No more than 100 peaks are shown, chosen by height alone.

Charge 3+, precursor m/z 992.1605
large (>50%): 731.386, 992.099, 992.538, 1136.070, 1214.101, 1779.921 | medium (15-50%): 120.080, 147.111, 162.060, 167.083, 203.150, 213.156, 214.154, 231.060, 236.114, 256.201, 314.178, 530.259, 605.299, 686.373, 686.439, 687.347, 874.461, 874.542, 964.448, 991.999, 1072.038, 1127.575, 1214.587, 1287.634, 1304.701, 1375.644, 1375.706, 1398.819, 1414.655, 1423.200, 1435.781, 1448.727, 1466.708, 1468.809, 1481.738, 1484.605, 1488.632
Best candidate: LAESFGVQTFDPTNYESVDQSVTALKK [high]
PTMs: none
Molecular formula: C132H204N32O46
Calculated mass: 2973.4607 Da
Share of listed intensity explained: 46%
Backbone bonds with an ion: 10 of 26
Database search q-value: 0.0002
Precursor neutral mass: 2973.460 Da
Stretches of unproven order: L1-E3, T9-D11, P12-Y15, E16-D19, Q20-K26
Fragment matches: 147.111 y1, 874.542 y8, 1304.701 y12, 1779.921 y16, 1072.038 y19 2+, 1136.070 y20 2+, 1214.101 y22 2+, 1287.634 y23 2+, 314.178 b3, 605.299 b6, 1127.575 y20-NH3 2+, 530.259 b5-H2O, 1375.644 b13-H2O, 120.080 imm F

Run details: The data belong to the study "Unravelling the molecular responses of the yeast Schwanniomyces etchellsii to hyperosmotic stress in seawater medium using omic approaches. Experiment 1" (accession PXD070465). Recorded for this sample: organism: Schwanniomyces etchellsii; strain: CECT 11406; material: yeast cells. Peptides were produced with trypsin as the protease. Instrument used: TripleTOF 6600+.